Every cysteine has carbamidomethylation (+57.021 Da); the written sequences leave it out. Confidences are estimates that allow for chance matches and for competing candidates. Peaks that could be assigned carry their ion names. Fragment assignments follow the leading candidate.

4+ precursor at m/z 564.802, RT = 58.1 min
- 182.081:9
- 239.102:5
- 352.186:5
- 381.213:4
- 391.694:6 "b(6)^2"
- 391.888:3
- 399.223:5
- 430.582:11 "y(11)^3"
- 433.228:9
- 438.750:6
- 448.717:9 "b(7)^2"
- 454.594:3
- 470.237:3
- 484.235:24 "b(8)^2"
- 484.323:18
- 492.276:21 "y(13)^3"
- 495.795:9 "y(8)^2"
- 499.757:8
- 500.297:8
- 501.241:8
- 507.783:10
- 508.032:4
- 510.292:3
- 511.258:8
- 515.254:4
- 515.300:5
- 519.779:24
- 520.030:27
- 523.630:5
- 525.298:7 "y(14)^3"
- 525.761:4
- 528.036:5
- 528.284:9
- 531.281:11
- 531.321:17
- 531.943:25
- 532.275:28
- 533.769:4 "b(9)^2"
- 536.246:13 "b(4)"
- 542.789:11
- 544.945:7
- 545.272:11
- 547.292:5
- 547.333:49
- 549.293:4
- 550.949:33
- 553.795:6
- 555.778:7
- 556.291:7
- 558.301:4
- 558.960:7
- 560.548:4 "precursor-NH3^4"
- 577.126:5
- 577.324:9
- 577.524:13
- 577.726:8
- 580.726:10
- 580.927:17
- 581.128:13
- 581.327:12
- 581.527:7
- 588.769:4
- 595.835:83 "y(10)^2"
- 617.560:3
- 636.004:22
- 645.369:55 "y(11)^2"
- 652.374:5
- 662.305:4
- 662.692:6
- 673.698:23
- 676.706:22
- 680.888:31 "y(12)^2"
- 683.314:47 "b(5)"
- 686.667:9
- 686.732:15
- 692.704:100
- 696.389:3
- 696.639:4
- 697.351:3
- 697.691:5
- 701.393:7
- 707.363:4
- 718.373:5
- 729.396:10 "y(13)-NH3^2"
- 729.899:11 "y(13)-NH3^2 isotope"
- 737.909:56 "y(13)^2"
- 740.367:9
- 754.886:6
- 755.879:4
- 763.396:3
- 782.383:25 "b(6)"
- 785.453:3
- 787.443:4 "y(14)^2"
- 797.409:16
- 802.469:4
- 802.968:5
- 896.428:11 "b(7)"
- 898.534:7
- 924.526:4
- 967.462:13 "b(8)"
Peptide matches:
1) RYSEFVNAVEAGKVERVRF, 90%
Formula: C101H158N30O29
Calculated mass: 2255.1811 Da
Share of listed intensity explained: 35%
Bonds covered: 7 of 18
Taxon: Chlamydomonas reinhardtii
Residues the ladder does not order: R1-E4, E10-A11, G12-F19

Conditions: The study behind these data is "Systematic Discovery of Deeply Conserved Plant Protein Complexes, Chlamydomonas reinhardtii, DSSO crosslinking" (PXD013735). Organism(s): Chlamydomonas reinhardtii. Co-fractionation and crosslinking mass spectrometry to discover conserved protein complexes in Chlamydomonas reinhardtii. A native cell extract was separated by size exclusion chromatography. Each fraction was crosslinked with DSSO and digested with trypsin or chymotrypsin, and each digest was run twice. Experimental condition: run type: fraction series; strain: UTEX 90; material: whole-cell native extract; treatment: DSSO crosslinking (0.5 mM, 1 hour); extract: size exclusion chromatography fraction of native extract; fraction: SEC fraction 6. The protein sample was treated with chymotrypsin for digestion. Mass spectrometer Orbitrap Fusion Lumos, fragmentation CID.